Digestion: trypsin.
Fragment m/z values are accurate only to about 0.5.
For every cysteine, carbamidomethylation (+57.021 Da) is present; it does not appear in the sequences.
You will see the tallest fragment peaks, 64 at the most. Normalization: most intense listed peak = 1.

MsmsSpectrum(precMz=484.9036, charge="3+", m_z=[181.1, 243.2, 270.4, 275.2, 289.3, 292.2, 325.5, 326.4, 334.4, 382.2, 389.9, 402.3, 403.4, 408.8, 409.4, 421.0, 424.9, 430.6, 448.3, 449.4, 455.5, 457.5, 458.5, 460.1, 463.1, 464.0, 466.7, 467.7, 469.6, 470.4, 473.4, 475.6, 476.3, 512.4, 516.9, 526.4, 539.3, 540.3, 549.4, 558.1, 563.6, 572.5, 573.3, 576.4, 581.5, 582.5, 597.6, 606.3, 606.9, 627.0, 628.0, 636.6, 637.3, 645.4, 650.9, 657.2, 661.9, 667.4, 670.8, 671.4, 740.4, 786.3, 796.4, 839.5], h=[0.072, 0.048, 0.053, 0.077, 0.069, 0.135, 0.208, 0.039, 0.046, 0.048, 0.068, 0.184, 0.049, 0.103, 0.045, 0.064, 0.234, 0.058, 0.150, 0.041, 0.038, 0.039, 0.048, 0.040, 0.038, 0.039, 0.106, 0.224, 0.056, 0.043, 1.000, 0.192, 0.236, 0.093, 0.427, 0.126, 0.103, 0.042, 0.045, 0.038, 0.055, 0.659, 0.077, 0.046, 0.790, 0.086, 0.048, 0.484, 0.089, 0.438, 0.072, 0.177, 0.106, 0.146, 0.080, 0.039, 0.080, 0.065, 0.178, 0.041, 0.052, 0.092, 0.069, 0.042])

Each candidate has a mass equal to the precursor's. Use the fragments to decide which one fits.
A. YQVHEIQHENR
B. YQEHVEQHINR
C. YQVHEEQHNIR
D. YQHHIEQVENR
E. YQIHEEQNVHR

B, i.e. YQEHVEQHINR. Series b and y, matched ions: 9 for A, 19 for B, 14 for C, 7 for D and 4 for E.

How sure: confident
Interpreted peaks: y2 +NR at 289.3, y3 +I at 402.3, y4 +H at 539.3, y5 +Q at 667.4, y5++ at 334.4, y6 +E at 796.4, y7++ +V at 448.3, y8++ +H at 516.9, y9++ +E at 581.5, y10++ +Q at 645.4, b2 +YQ at 292.2, b4 +EH at 558.1, b5 +V at 657.2, b6 +E at 786.3, b8++ +QH at 526.4, y9-H2O++ at 572.5, y3 iso1 at 403.4